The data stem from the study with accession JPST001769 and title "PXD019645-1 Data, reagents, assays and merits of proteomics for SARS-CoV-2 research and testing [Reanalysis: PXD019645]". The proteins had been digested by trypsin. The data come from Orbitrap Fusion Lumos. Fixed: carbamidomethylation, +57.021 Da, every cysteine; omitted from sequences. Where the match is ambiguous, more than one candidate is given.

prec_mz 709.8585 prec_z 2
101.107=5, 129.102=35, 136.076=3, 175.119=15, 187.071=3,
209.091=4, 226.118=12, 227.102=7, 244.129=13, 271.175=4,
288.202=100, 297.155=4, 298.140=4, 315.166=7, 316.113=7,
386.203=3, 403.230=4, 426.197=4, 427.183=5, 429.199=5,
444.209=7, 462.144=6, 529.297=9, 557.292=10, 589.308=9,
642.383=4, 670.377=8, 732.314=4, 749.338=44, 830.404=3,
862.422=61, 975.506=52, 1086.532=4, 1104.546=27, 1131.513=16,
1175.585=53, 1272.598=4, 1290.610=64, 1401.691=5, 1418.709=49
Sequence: KDAELLCWDLR (0.99)
PTMs: only the fixed ones
Chemical formula: C62H99N17O19S
Calculated monoisotopic mass: 1417.7024 Da
Precursor mass error: +0.0 ppm
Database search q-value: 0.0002
Precursor neutral mass: 1417.702 Da
Order not shown by the fragments: none
Peak identities:
| m/z | ion |
|---|---|
| 101.107 | a1 |
| 175.119 | y1 |
| 187.071 | internal-DA |
| 226.118 | b2-H2O |
| 227.102 | b2-NH3 |
| 244.129 | b2 |
| 271.175 | y2-NH3 |
| 288.202 | y2 |
| 297.155 | b3-H2O |
| 298.140 | b3-NH3 |
| 315.166 | b3 |
| 316.113 | internal-DAE |
| 386.203 | y3-NH3 |
| 403.230 | y3 |
| 426.197 | b4-H2O |
| 427.183 | b4-NH3 |
| 429.199 | internal-DAEL |
| 444.209 | b4 |
| 462.144 | internal-CWD |
| 529.297 | a5 |
| 557.292 | b5 |
| 589.308 | y4 |
| 642.383 | a6 |
| 670.377 | b6 |
| 732.314 | y5-NH3 |
| 749.338 | y5 |
| 830.404 | b7 |
| 862.422 | y6 |
| 975.506 | y7 |
| 1086.532 | y8-H2O |
| 1104.546 | y8 |
| 1131.513 | b9 |
| 1175.585 | y9 |
| 1272.598 | y10-H2O |
| 1290.610 | y10 |
| 1418.709 | prec |